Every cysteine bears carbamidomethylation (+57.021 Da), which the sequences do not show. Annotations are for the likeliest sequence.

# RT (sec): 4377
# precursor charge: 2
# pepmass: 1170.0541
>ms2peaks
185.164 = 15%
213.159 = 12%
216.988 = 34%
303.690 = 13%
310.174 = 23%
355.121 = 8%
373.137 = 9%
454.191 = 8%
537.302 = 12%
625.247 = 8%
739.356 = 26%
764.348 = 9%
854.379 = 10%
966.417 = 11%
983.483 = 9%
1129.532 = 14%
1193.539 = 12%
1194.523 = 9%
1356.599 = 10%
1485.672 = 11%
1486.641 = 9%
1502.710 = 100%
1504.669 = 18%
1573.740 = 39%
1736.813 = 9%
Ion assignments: 1502.710 [y12], 1573.740 [y13], 739.356 [y6], 310.174 [y2], 185.164 [a2], 1129.532 [y9], 537.302 [y4], 213.159 [b2], 1485.672 [y12-NH3], 854.379 [y7], 1736.813 [y14]
Peptide: IVSDSTYAPFEFKDSDQVYK
Estimated confidence: 90%
Modified residues: none | Formula: C107H155N23O36 | Matched intensity: 62% | Backbone bonds with an ion: 9 of 19 | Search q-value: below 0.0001 | Observed mass: 2338.094 Da | Order not fixed by the main ion series: I1-V2, S3-T6, P9-E11, F12-K13, S15-D16, Q17-V18, Y19-K20

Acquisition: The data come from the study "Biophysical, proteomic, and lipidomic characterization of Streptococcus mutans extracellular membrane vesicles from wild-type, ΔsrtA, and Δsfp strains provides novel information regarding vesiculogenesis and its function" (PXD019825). Taxonomy: Streptococcus mutans serotype C. Recorded for this sample: material: cytoplasmic membrane; medium: Terleckyj defined medium; genotype: srtA deletion. Proteins were proteolysed with trypsin. MS used: Q Exactive HF.